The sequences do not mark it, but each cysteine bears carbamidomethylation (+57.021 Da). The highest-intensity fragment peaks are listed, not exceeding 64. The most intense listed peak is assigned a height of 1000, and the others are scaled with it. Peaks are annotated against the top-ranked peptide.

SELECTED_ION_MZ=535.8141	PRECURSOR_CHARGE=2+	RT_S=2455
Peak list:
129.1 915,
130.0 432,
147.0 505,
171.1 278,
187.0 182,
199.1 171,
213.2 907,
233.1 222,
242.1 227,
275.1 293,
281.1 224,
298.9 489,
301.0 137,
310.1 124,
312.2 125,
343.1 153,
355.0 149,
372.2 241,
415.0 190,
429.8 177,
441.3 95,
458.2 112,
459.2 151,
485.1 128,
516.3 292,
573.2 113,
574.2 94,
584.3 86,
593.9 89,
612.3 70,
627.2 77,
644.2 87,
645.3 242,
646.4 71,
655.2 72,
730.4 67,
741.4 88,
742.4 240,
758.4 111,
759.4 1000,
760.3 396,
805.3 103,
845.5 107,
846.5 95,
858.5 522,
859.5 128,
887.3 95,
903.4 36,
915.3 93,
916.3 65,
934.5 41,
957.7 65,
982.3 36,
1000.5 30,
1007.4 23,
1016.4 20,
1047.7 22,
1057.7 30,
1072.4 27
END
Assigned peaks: y1-H2O = 129.1; y1 = 147.0; b2 = 213.2; y2 = 275.1; b3 = 312.2; y8++ = 429.8; y4-H2O = 441.3; y4 = 459.2; y5 = 516.3; b6 = 612.3; y6-H2O = 627.2; y6 = 645.3; y6 M+1 = 646.4; a7 = 655.2; y7-H2O = 741.4; y7-NH3 = 742.4; y7 = 759.4; y7 M+1 = 760.3; y8 = 858.5; y8 M+1 = 859.5; y9 = 957.7
Matches:
1) [+42.0106]-AVVNEGALKK	0.99
Mods: acetylation on the N-terminus
Elemental formula: C47H83N13O15
Calculated monoisotopic mass: 1069.6132 Da
Precursor mass error: +0.5 ppm
Matched intensity: 57%
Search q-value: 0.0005
Protein match: Tumor susceptibility 101a (tsg101a, Q6IQ70)
Protein positions: 2-11
Order not fixed by the main ion series: A7-L8

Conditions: Sample from Danio rerio. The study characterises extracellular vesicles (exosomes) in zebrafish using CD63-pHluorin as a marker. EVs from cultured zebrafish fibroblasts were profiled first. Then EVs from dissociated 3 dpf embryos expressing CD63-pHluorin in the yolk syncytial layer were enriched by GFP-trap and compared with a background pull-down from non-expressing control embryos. Digest: trypsin. Fragmentation: HCD; instrument: LTQ Orbitrap. Expect fragment mass errors of up to 0.5 m/z.